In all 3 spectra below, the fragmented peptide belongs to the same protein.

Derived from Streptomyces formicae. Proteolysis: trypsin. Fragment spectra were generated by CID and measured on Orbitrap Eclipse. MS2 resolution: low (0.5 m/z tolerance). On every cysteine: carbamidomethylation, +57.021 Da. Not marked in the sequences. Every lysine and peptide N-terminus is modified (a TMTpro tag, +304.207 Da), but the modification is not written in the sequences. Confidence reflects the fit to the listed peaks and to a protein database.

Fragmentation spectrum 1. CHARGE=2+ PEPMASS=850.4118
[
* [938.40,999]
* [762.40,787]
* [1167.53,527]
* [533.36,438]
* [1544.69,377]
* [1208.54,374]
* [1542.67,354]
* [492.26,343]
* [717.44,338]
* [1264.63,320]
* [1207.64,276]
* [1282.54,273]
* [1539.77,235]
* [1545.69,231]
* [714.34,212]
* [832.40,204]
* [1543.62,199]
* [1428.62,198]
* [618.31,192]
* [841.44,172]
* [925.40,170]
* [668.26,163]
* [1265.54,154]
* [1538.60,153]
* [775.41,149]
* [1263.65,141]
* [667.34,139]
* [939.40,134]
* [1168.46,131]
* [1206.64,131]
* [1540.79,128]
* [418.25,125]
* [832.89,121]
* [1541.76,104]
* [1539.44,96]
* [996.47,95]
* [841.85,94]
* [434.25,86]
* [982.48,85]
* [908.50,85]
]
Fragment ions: y4 = 492.26; y7 = 775.41; y8 = 938.40; y10 = 1167.53; y11 = 1282.54; b1 = 418.25; b2 = 533.36; b4 = 762.40; b5 = 925.40; b6 = 982.48; b8 = 1208.54; b10 = 1428.62; b5-NH3 = 908.50; precursor-H2O²⁺ = 841.44; y8 isotope = 939.40; y10 isotope = 1168.46
Suggested sequence: LDNDYGPEGYPR
Est. probability: 99%

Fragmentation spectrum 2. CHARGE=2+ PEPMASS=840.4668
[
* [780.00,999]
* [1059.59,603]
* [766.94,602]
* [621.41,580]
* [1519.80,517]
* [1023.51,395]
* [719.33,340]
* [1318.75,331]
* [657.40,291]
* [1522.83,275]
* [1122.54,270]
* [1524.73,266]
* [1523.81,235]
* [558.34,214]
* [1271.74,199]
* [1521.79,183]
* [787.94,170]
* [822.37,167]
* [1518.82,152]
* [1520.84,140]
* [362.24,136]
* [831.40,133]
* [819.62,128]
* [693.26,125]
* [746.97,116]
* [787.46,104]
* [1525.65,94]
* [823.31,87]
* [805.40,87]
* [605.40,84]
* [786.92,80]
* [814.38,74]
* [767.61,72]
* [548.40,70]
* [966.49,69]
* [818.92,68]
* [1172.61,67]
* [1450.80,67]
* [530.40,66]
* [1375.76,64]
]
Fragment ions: y5 = 621.41; y8 = 966.49; y9 = 1023.51; y10 = 1122.54; y12 = 1318.75; b1 = 362.24; b3 = 558.34; b4 = 657.40; b8 = 1059.59; b9 = 1172.61; b10 = 1271.74; a3 = 530.40; precursor-H2O²⁺ = 831.40
Suggested sequence: GPVVGETDLVFSR
Est. probability: 99%

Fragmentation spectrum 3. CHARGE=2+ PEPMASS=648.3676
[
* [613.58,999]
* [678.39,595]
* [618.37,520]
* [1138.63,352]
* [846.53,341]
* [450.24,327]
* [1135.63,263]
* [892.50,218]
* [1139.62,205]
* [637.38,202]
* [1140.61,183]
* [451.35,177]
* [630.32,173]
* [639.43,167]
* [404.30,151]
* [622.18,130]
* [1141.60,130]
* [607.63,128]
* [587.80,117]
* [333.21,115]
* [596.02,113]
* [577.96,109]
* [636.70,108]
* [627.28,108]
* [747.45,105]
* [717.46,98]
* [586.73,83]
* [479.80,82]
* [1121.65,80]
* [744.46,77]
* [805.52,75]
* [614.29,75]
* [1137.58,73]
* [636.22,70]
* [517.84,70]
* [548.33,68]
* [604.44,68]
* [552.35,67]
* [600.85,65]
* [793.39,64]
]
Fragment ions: y4 = 450.24; y6 = 678.39; y7 = 793.39; y8 = 892.50; b1 = 404.30; b3 = 618.37; b4 = 717.46; b5 = 846.53; b8 = 1121.65; precursor-H2O²⁺ = 639.43
Suggested sequence: VVDVEFGAR
Est. probability: 99%

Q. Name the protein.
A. Methyltransferase FkbM domain-containing protein (KY5_4302, A0A291QBZ5).

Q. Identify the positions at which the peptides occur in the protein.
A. VVDVEFGAR (46-54), LDNDYGPEGYPR (263-274), GPVVGETDLVFSR (287-299).

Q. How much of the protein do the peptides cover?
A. Coverage = 34/306 residues = 11%.